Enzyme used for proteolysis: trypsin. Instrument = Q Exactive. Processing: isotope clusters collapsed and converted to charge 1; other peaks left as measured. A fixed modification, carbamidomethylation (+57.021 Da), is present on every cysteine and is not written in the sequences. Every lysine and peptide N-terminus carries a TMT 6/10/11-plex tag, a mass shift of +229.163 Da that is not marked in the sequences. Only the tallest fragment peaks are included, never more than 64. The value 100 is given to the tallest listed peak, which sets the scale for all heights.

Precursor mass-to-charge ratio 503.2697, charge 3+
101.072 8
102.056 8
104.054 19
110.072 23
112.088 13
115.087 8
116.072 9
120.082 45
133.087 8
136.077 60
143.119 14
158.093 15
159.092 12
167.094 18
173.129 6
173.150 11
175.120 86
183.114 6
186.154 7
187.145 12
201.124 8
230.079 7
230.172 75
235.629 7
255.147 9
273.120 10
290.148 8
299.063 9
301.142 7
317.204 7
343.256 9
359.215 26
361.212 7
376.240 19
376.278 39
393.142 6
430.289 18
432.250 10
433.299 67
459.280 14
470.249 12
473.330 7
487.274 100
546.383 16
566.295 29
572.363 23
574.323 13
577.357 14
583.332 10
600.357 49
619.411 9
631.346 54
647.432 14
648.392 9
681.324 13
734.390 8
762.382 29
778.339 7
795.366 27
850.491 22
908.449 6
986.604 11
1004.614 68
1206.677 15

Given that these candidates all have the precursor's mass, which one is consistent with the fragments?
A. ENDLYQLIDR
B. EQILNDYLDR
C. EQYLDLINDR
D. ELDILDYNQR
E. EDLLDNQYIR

Which one? B, EQILNDYLDR. The b and y ion matches total 3 for A, 9 for B, 4 for C, 2 for D and 2 for E.

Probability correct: 0.99
Ions assigned: imm Q (101.072), imm E (102.056), imm R-17 (112.088), imm Y (136.077), y1-17 (158.093), y1 (175.120), cleaved tag (230.172), y2-17 (273.120), y2 (290.148), b1 (359.215), NDY internal (393.142), a2 (459.280), b2-17 (470.249), b2 (487.274), y4 (566.295), a3 (572.363), b3-17 (583.332), b3 (600.357), y5 (681.324), y6-17 (778.339), y6 (795.366), y7 (908.449)